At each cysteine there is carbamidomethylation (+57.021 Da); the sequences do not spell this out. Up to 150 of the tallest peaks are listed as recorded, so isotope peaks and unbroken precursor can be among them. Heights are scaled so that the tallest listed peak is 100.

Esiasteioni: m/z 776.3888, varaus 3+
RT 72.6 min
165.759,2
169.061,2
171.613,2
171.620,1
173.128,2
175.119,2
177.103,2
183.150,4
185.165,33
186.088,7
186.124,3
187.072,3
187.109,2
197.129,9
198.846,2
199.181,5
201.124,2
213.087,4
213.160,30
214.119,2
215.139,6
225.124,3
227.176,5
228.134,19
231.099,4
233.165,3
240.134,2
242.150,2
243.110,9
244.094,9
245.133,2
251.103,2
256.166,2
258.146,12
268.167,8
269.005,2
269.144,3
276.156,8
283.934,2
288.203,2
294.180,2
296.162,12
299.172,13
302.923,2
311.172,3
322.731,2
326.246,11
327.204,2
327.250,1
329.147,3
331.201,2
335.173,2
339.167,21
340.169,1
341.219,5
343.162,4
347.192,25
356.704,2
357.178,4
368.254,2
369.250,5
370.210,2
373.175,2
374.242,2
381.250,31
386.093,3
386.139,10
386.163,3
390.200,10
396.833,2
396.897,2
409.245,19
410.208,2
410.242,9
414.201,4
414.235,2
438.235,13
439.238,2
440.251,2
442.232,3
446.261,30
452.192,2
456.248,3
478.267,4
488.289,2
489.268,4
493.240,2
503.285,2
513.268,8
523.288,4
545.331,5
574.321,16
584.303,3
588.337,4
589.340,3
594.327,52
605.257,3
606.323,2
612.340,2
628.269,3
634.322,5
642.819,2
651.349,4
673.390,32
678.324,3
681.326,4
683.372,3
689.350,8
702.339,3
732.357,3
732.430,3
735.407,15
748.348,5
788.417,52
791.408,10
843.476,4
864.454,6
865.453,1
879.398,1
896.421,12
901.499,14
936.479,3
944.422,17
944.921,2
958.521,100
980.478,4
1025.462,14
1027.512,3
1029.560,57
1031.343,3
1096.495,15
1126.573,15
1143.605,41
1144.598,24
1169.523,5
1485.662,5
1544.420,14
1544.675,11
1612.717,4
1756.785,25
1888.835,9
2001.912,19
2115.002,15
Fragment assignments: 228.134 = b3 | 374.242 = y3 | 488.289 = b5 | 489.268 = y4 | 588.337 = y5 | 589.340 = y5 13C | 735.407 = y6 | 864.454 = y7 | 865.453 = y7 13C | 1027.512 = y8
Leading candidate: VAGFIEPITEQDYEFVDNIK
Confidence: 90%
Formula: C107H159N23O35
Theoretical neutral mass: 2326.1369 Da
Explained intensity: 5%
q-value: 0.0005
Source protein: Elongation factor G (fusA, A0A0B7GY56)
Location: 506-525
Precursor neutral mass: 2326.145 Da

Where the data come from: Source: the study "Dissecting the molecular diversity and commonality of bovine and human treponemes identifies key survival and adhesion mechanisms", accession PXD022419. The sample: organism: Treponema phagedenis; material: cell pellet. The protease here was trypsin. The data come from Q Exactive.